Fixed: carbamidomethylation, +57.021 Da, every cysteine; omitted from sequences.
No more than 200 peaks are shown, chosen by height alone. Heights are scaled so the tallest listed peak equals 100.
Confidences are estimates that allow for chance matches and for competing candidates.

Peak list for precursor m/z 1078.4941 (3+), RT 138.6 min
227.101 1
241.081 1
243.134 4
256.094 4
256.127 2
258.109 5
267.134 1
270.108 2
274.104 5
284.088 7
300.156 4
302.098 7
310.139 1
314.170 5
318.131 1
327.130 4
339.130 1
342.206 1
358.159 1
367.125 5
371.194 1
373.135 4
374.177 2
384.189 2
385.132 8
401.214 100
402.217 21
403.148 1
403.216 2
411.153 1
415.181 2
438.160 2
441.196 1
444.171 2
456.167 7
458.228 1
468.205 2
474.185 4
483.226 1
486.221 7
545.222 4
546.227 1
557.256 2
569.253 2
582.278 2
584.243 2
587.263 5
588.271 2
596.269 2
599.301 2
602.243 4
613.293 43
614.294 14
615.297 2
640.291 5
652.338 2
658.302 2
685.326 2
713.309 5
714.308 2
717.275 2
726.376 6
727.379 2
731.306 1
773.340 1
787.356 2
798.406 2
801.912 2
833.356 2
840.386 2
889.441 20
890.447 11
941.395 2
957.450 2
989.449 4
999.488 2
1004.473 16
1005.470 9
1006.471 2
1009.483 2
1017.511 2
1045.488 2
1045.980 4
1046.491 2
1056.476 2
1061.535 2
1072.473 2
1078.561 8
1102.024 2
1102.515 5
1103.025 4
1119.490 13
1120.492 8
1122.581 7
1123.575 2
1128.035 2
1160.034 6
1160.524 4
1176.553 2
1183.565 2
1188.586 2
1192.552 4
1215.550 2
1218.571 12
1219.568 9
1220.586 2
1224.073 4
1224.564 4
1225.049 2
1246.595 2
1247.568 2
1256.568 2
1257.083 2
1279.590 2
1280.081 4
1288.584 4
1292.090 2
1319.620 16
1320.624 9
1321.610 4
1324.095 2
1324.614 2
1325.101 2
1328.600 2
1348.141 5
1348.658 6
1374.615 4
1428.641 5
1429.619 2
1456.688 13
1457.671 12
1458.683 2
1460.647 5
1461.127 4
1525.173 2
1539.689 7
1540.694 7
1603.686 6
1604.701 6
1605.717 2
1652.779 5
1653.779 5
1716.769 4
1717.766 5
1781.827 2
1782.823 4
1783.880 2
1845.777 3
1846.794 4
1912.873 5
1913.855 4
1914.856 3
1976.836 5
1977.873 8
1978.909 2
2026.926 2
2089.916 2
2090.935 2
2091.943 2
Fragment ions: no ion series assigned
Candidates, best first: no confident match
Precursor neutral mass: 3232.460 Da

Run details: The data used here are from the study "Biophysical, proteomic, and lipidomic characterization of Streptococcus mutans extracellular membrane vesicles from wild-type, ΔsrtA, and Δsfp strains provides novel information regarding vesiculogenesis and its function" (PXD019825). The sample originates from Streptococcus mutans serotype C. Conditions of this sample: material: cytoplasmic membrane; medium: Terleckyj defined medium; genotype: srtA deletion. Protein cleavage by trypsin. MS used: Q Exactive HF.